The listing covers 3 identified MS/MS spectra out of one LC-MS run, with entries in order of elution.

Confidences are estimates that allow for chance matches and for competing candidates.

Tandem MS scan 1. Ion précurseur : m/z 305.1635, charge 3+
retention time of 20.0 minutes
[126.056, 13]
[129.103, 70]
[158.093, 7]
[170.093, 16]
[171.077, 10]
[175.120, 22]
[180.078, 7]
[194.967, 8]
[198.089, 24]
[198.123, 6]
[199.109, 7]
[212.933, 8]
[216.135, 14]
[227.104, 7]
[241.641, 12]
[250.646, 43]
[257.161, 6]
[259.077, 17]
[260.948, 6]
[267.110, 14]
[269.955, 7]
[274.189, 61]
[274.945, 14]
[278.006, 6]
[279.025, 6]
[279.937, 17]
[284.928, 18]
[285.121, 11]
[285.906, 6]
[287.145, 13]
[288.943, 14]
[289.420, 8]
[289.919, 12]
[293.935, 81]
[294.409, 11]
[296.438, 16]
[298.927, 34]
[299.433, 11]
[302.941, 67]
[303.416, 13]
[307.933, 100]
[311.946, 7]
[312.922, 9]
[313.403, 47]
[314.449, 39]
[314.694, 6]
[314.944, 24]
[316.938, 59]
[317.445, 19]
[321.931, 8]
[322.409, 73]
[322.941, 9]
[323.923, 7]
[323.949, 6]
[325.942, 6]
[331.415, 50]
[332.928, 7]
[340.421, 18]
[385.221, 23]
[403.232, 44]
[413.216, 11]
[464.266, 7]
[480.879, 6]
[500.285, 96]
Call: (pyro)-QSSKPEVR, 98%
Error: +2.4 ppm
Intensity explained: 23%
Species: Homo sapiens
Measured neutral mass: 912.469 Da
Matched peaks:
[126.056, 13] (?)
[129.103, 70] (?)
[158.093, 7] (y1-NH3)
[170.093, 16] (?)
[171.077, 10] (a2)
[175.120, 22] (y1)
[180.078, 7] (?)
[194.967, 8] (?)
[198.089, 24] (?)
[198.123, 6] (?)
[199.109, 7] (?)
[212.933, 8] (?)
[216.135, 14] (?)
[227.104, 7] (?)
[241.641, 12] (y4-H2O(2+))
[250.646, 43] (y4(2+))
[257.161, 6] (y2-NH3)
[259.077, 17] (?)
[260.948, 6] (?)
[267.110, 14] (?)
[269.955, 7] (?)
[274.189, 61] (y2)
[274.945, 14] (?)
[278.006, 6] (?)
[279.025, 6] (?)
[279.937, 17] (?)
[284.928, 18] (?)
[285.121, 11] (?)
[285.906, 6] (?)
[287.145, 13] (?)
[288.943, 14] (?)
[289.420, 8] (?)
[289.919, 12] (?)
[293.935, 81] (?)
[294.409, 11] (?)
[296.438, 16] (?)
[298.927, 34] (?)
[299.433, 11] (?)
[302.941, 67] (?)
[303.416, 13] (?)
[307.933, 100] (?)
[311.946, 7] (?)
[312.922, 9] (?)
[313.403, 47] (?)
[314.449, 39] (?)
[314.694, 6] (y5(2+))
[314.944, 24] (?)
[316.938, 59] (?)
[317.445, 19] (?)
[321.931, 8] (?)
[322.409, 73] (?)
[322.941, 9] (?)
[323.923, 7] (?)
[323.949, 6] (?)
[325.942, 6] (?)
[331.415, 50] (?)
[332.928, 7] (?)
[340.421, 18] (?)
[385.221, 23] (y3-H2O)
[403.232, 44] (y3)
[413.216, 11] (?)
[464.266, 7] (?)
[480.879, 6] (?)
[500.285, 96] (y4)

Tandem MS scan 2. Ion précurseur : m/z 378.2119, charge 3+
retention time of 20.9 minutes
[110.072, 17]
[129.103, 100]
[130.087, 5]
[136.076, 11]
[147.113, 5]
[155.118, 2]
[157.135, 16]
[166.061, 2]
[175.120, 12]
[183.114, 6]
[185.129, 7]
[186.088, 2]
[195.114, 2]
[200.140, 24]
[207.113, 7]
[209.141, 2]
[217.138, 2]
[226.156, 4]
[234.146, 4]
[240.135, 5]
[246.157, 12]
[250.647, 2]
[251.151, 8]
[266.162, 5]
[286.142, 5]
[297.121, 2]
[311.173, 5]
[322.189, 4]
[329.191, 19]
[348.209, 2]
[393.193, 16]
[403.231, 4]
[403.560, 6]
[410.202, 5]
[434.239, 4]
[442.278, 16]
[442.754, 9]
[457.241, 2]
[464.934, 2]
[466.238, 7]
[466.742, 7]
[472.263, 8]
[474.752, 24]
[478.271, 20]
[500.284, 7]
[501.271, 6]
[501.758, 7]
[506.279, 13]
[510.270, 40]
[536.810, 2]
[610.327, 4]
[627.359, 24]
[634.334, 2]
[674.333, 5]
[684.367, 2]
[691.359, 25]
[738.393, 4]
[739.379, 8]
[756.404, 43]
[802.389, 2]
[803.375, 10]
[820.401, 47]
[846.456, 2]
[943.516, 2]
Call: IAKEGQLM(ox)AR, 99%
Error: +6.0 ppm
Intensity explained: 55%
Species: Homo sapiens
Measured neutral mass: 1131.614 Da
Matched peaks:
[110.072, 17] (?)
[129.103, 100] (?)
[130.087, 5] (?)
[136.076, 11] (?)
[147.113, 5] (?)
[155.118, 2] (?)
[157.135, 16] (a2)
[166.061, 2] (?)
[175.120, 12] (y1)
[183.114, 6] (?)
[185.129, 7] (b2)
[186.088, 2] (?)
[195.114, 2] (?)
[200.140, 24] (?)
[207.113, 7] (?)
[209.141, 2] (?)
[217.138, 2] (?)
[226.156, 4] (?)
[234.146, 4] (?)
[240.135, 5] (?)
[246.157, 12] (y2)
[250.647, 2] (?)
[251.151, 8] (?)
[266.162, 5] (?)
[286.142, 5] (?)
[297.121, 2] (?)
[311.173, 5] (?)
[322.189, 4] (?)
[329.191, 19] (?)
[348.209, 2] (?)
[393.193, 16] (y3)
[403.231, 4] (?)
[403.560, 6] (?)
[410.202, 5] (?)
[434.239, 4] (?)
[442.278, 16] (y4-CH4SO)
[442.754, 9] (y8-CH4SO(2+))
[457.241, 2] (?)
[464.934, 2] (?)
[466.238, 7] (y8-NH3(2+))
[466.742, 7] (y8-NH3(2+) M+1)
[472.263, 8] (?)
[474.752, 24] (y8(2+))
[478.271, 20] (y9-CH4SO(2+))
[500.284, 7] (?)
[501.271, 6] (y9-H2O(2+))
[501.758, 7] (y9-NH3(2+))
[506.279, 13] (y4)
[510.270, 40] (y9(2+))
[536.810, 2] (?)
[610.327, 4] (b6-NH3)
[627.359, 24] (y6-CH4SO)
[634.334, 2] (y5)
[674.333, 5] (y6-NH3)
[684.367, 2] (?)
[691.359, 25] (y6)
[738.393, 4] (?)
[739.379, 8] (?)
[756.404, 43] (y7-CH4SO)
[802.389, 2] (y7-H2O)
[803.375, 10] (y7-NH3)
[820.401, 47] (y7)
[846.456, 2] (?)
[943.516, 2] (?)

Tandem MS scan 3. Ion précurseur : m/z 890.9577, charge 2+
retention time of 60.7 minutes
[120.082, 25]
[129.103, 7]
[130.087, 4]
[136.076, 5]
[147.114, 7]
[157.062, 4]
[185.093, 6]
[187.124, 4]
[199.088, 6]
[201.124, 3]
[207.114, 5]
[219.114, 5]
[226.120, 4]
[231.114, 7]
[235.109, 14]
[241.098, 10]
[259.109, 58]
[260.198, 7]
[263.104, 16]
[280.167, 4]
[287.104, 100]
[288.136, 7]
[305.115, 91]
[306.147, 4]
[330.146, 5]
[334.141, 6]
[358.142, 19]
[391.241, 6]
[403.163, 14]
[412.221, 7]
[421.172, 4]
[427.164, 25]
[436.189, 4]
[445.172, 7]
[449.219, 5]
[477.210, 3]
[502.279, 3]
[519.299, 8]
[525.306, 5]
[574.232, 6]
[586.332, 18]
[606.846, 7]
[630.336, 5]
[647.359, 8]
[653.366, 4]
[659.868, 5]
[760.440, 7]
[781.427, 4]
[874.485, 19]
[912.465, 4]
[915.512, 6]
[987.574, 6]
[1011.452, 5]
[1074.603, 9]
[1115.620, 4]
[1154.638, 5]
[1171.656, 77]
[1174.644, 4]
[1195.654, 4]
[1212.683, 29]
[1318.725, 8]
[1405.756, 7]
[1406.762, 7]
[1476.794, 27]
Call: (ac)-DFASFPSINLQQMLK, 99%
Error: +8.0 ppm
Intensity explained: 68%
Species: Homo sapiens
Measured neutral mass: 1779.901 Da
Matched peaks:
[120.082, 25] (imm(F))
[129.103, 7] (y1-H2O)
[130.087, 4] (y1-NH3)
[136.076, 5] (?)
[147.114, 7] (y1)
[157.062, 4] (?)
[185.093, 6] (int PS)
[187.124, 4] (?)
[199.088, 6] (?)
[201.124, 3] (int SI)
[207.114, 5] (int SF-CO)
[219.114, 5] (int FA)
[226.120, 4] (?)
[231.114, 7] (?)
[235.109, 14] (int SF)
[241.098, 10] (?)
[259.109, 58] (?)
[260.198, 7] (y2)
[263.104, 16] (?)
[280.167, 4] (?)
[287.104, 100] (b2-H2O)
[288.136, 7] (int FAS-H2O)
[305.115, 91] (b2)
[306.147, 4] (int FAS)
[330.146, 5] (?)
[334.141, 6] (?)
[358.142, 19] (b3-H2O)
[391.241, 6] (y3)
[403.163, 14] (?)
[412.221, 7] (int PSIN)
[421.172, 4] (?)
[427.164, 25] (?)
[436.189, 4] (?)
[445.172, 7] (b4-H2O)
[449.219, 5] (?)
[477.210, 3] (?)
[502.279, 3] (?)
[519.299, 8] (y4)
[525.306, 5] (int PSINL)
[574.232, 6] (?)
[586.332, 18] (y10(2+))
[606.846, 7] (?)
[630.336, 5] (y5-NH3)
[647.359, 8] (y5)
[653.366, 4] (int PSINLQ)
[659.868, 5] (y11(2+))
[760.440, 7] (y6)
[781.427, 4] (?)
[874.485, 19] (y7)
[912.465, 4] (?)
[915.512, 6] (?)
[987.574, 6] (y8)
[1011.452, 5] (?)
[1074.603, 9] (y9)
[1115.620, 4] (?)
[1154.638, 5] (y10-NH3)
[1171.656, 77] (y10)
[1174.644, 4] (?)
[1195.654, 4] (?)
[1212.683, 29] (?)
[1318.725, 8] (y11)
[1405.756, 7] (y12)
[1406.762, 7] (y12 M+1)
[1476.794, 27] (y13)

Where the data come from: Source species: Homo sapiens. The digestion used trypsin. Spectra were acquired by HCD fragmentation.